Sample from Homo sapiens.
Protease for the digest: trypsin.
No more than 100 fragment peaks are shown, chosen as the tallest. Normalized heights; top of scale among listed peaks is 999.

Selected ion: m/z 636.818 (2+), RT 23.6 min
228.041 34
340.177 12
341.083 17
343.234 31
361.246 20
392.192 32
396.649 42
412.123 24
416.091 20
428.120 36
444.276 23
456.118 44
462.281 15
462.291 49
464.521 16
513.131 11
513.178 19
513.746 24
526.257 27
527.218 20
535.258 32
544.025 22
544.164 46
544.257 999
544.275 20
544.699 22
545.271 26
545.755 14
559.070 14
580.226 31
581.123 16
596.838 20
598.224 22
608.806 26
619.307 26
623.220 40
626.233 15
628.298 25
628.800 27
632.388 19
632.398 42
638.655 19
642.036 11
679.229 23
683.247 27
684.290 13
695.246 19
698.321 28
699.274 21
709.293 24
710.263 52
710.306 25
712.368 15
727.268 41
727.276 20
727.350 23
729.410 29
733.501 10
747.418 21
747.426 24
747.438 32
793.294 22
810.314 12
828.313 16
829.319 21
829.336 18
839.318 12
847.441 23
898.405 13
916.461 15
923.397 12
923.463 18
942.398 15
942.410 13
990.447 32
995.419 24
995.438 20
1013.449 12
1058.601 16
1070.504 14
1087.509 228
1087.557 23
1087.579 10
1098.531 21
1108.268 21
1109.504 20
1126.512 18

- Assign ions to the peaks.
    361.246 y3
  462.291 y4
  632.398 y6
  747.426 y7
  990.447 y8
  1087.509 y9
  544.257 y9^2
  1013.449 b9
  1126.512 b10
  343.234 y3-H2O
  444.276 y4-H2O
  729.410 y7-H2O
  535.258 y9-H2O^2
  623.220 b5-H2O
  995.419 b9-H2O
  1109.504 b10-NH3
  1098.531 a10
  628.298 precursor-NH3^2
  456.118 int. PY[Phospho]D
  727.268 int. PY[Phospho]DGIT
  628.800 precursor-NH3^2 isotope

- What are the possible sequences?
  GKPY[Phospho]DGITTIK
Posterior probability: 99%

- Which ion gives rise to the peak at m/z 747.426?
  Peak at m/z 747.426, assigned y7: the last 7 residues (DGITTIK), charge 1+.